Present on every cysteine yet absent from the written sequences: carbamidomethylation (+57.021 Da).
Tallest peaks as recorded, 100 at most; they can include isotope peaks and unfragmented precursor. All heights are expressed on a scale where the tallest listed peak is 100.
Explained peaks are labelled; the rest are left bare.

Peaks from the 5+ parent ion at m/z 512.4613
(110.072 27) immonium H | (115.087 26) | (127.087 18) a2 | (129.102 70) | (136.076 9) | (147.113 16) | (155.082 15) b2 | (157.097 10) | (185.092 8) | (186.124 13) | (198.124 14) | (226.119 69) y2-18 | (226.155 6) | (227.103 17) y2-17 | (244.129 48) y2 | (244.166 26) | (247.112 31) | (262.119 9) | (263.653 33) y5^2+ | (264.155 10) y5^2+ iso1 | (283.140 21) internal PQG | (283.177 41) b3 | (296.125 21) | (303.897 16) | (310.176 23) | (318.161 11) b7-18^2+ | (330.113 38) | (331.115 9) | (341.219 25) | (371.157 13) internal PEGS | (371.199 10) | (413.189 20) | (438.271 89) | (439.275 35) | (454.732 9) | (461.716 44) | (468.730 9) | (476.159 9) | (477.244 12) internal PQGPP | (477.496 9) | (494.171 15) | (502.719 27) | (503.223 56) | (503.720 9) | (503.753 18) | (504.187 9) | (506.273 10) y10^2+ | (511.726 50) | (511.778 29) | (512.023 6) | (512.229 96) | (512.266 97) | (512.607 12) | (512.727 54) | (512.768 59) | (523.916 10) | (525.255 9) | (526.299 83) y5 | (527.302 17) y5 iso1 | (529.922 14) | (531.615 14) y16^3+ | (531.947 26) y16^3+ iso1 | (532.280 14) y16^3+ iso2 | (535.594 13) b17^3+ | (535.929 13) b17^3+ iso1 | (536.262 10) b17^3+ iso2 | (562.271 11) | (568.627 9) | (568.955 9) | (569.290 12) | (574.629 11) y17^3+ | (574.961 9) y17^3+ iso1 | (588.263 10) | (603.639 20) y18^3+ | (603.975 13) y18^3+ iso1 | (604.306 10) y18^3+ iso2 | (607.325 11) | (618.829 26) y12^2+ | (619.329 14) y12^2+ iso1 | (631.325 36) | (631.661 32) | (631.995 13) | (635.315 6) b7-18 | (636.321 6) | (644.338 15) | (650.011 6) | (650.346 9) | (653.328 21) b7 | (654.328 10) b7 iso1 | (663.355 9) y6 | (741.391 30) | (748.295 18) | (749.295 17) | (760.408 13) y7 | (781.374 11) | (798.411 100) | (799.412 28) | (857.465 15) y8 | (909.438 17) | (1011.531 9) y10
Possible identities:
1) PGKPEGSPSQ(deam)GGNKPQGPPPHPGKPQ | 80%
2) PGKPEGSPSQGGN(deam)KPQGPPPHPGKPQ | 20%
The peaks do not settle the modification site.

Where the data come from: The sample was obtained from Homo sapiens. Sample conditions: material: stimulated saliva; extract: LysC and trypsin digest; method: nano-LC C18 reversed phase, Q Exactive HF, top12 DDA HCD. The fragments were produced by HCD.